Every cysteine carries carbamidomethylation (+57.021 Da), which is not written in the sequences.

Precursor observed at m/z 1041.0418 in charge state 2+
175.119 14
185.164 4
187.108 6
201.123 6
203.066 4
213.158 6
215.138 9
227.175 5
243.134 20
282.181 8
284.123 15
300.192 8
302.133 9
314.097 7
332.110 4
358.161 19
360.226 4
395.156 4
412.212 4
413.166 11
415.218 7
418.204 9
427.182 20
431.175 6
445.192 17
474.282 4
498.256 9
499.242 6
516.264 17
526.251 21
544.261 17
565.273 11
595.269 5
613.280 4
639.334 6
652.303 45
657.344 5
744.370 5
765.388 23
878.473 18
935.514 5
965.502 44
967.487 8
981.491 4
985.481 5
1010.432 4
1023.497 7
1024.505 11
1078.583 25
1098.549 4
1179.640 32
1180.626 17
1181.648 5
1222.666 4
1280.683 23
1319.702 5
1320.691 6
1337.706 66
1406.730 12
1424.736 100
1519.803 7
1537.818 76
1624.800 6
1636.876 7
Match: LEDSVLSGTTLSLLSFNER (99%)
Precursor error: +0.1 ppm | Explained intensity: 85% | Bond coverage: 16 of 18 | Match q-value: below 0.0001 | Organism: Aquifex aeolicus
Fragment assignments: y(1) (175.119), int. VL-CO (185.164), int. SV (187.108), int. LS (201.123), int. DS (203.066), int. VL (213.158), a(2) (215.138), int. LL (227.175), b(2) (243.134), int. SVL-H2O (282.181), int. DSV-H2O (284.123), int. SVL (300.192), int. DSV (302.133), int. EDS-H2O (314.097), int. EDS (332.110), b(3) (358.161), int. DSVL (415.218), y(3) (418.204), b(4)-H2O (427.182), int. EDSV (431.175), b(4) (445.192), a(5) (516.264), b(5)-H2O (526.251), b(5) (544.261), y(4) (565.273), b(6)-H2O (639.334), y(5) (652.303), b(6) (657.344), b(7) (744.370), y(6) (765.388), y(7) (878.473), y(8) (965.502), b(10)-H2O (985.481), y(9) (1078.583), y(10) (1179.640), y(11) (1280.683), y(12)-H2O (1319.702), y(12) (1337.706), y(13)-H2O (1406.730), y(13) (1424.736), y(14)-H2O (1519.803), y(14) (1537.818), y(15) (1636.876)

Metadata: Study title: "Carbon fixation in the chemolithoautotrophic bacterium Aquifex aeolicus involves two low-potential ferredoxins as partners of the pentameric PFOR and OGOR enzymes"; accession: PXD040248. The sample comes from Aquifex aeolicus. Experimental condition: strain: VF5; material: cells; medium: SME mineral medium with thiosulfate under H2/CO2; time: late exponential phase; extract: total protein extract (5% SDS), S-Trap digestion. Enzymatic digestion was performed using trypsin. Fragmentation by HCD; spectra measured on Q Exactive.